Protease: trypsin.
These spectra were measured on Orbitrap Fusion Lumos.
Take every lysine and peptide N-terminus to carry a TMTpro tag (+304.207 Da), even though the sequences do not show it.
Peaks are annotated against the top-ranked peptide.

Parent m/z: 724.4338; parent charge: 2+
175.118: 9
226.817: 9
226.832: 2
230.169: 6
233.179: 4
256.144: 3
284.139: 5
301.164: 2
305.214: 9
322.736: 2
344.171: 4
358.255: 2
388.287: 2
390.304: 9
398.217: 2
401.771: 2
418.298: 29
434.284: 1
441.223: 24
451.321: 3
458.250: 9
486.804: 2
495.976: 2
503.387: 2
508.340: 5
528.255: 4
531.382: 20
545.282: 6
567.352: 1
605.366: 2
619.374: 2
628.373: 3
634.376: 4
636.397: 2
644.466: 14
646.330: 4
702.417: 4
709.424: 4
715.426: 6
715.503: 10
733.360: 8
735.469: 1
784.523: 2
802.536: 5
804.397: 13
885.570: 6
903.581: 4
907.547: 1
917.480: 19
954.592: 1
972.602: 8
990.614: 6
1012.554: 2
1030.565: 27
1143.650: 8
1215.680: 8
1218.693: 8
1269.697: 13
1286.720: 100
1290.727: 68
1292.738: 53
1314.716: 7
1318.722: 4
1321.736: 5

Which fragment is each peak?
y1 +R (175.118), y3 +PW (458.250), y4 +S (545.282), y5 +T (646.330), y6 +S (733.360), y7 +A (804.397), y8 +L (917.480), y9 +I (1030.565), b1 +L (418.298), b2 +I (531.382), b3 +L (644.466), b4 +A (715.503), b5 +S (802.536), b6 +T (903.581), b7 +S (990.614), y2-NH3 (344.171), y3-NH3 (441.223), y4-NH3 (528.255), y9-H2O (1012.554), b5-H2O (784.523), b6-H2O (885.570), b7-H2O (972.602), a1 (390.304), a2 (503.387), parent-H2O^2+ (715.426), int. PW-CO (256.144), int. PW (284.139), whole tag (305.214)

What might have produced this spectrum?
1) LILASTSPWR 99%

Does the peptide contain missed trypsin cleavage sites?
None present.

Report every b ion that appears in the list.
b1, b2, b3, b4, b5, b6 and b7.